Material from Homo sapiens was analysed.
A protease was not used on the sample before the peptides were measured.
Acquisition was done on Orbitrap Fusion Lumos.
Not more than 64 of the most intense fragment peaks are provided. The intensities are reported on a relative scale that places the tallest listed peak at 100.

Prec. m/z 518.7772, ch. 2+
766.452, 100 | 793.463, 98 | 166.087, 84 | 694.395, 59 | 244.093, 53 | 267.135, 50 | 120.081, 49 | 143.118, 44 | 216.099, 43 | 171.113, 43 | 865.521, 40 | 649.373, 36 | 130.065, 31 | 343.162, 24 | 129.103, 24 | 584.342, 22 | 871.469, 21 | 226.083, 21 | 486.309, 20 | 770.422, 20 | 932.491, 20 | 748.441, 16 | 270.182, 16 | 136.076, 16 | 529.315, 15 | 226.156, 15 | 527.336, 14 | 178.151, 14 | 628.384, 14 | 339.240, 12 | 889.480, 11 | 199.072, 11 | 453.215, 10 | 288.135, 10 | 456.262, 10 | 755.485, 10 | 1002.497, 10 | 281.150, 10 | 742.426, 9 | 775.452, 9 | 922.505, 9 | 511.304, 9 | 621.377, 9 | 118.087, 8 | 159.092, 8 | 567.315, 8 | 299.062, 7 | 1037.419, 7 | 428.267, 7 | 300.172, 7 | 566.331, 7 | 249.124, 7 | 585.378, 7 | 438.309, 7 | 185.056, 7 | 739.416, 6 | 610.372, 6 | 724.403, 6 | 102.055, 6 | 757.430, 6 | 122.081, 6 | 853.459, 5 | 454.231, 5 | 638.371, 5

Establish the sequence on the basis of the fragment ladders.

A neutral mass of 1035.540 Da follows from the precursor at m/z 518.7772 with charge 2+.

For the y series, read from the C-terminus and start from water plus a proton (19.018):
y1 166.087: +147.069 = F
y2 267.135: +101.048 = T
y3 453.215: +186.080 = W
y5 694.395: +241.180 = possibly K + L/I (order not shown)
y6 793.463: +99.068 = V
y7 922.505: +129.042 = E
MH+ exceeds the last y ion by 114.04, corresponding to N

The b ladder begins at 1.007 (a proton) and is read from the N-terminus:
b2 244.093: +243.086 = possibly D + Q, or E + N, or G + W (order not shown)
b3 343.162: +99.069 = V
b5 584.342: +241.180 = possibly K + L/I (order not shown)
b6 770.422: +186.080 = W
b7 871.469: +101.047 = T
Final b -> MH+ less water: 147.07 = F

These steps get as far as NEV[241.180 Da]WTF, leaving the gaps open.

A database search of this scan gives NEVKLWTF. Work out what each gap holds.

- KL: calculated 241.179, observed 241.180
Calculated mass 1035.539 Da; observed 1035.540 Da.

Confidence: 99%
Marked peaks: 166.087 (y1), 267.135 (y2), 453.215 (y3), 694.395 (y5), 793.463 (y6), 922.505 (y7), 244.093 (b2), 343.162 (b3), 584.342 (b5), 770.422 (b6), 871.469 (b7), 249.124 (y2-H2O), 775.452 (y6-H2O), 226.083 (b2-H2O), 454.231 (b4-NH3), 566.331 (b5-H2O), 567.315 (b5-NH3), 853.459 (b7-H2O), 216.099 (a2), 742.426 (a6), 288.135 (internal WT), 300.172 (internal LW), 428.267 (internal KLW), 527.336 (internal VKLW), 529.315 (internal KLWT), 102.055 (imm(E)), 120.081 (imm(F)), 159.092 (imm(W))